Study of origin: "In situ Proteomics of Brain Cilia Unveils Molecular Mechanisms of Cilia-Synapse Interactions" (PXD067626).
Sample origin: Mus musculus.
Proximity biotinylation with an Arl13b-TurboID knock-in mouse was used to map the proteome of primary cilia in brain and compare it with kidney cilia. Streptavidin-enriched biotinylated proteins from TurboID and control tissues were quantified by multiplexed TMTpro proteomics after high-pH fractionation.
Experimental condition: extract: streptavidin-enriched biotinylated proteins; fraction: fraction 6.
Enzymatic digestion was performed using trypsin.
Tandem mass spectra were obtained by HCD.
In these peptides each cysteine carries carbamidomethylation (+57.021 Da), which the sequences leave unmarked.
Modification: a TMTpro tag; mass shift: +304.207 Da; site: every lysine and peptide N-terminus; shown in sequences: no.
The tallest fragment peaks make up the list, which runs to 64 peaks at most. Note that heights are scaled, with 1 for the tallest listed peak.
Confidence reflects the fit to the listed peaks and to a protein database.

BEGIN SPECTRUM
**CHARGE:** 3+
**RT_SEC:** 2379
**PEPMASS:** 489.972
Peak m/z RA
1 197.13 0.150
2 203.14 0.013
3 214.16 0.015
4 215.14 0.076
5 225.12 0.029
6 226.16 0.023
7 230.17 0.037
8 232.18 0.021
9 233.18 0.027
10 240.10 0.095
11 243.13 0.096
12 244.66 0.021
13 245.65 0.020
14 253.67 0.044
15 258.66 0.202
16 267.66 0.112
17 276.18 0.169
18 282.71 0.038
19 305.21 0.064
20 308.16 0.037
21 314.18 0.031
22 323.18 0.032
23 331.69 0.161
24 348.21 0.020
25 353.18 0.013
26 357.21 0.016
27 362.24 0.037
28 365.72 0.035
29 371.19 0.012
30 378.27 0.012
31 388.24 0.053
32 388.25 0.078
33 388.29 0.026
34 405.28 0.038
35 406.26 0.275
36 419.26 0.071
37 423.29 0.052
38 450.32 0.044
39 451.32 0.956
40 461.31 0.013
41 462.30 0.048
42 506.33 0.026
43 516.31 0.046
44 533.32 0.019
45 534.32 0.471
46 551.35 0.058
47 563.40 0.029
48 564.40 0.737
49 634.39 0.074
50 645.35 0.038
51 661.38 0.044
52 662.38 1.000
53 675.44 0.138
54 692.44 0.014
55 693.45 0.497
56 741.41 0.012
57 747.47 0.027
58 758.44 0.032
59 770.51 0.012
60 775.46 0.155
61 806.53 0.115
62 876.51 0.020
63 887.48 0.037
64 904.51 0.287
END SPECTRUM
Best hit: TQQLELK, tentative, 50% or TQQLEIK, tentative, 50%
Neutral mass: 1466.894 Da
Marked peaks (top candidate):
662.38,b3
451.32,y1
564.40,y2
693.45,y3
534.32,b2
904.51,b5
406.26,b1
775.46,b4
675.44,y3-H2O
806.53,y4
243.13,internal LE
215.14,internal LE-CO
634.39,a3
305.21,cleaved tag
516.31,b2-H2O
645.35,b3-NH3
282.71,y2(2+)
887.48,b5-NH3
758.44,b4-NH3
225.12,internal LE-H2O
747.47,a4
506.33,a2
226.16,y1(2+)
876.51,a5
353.18,internal QLE-H2O
378.27,a1
371.19,internal QLE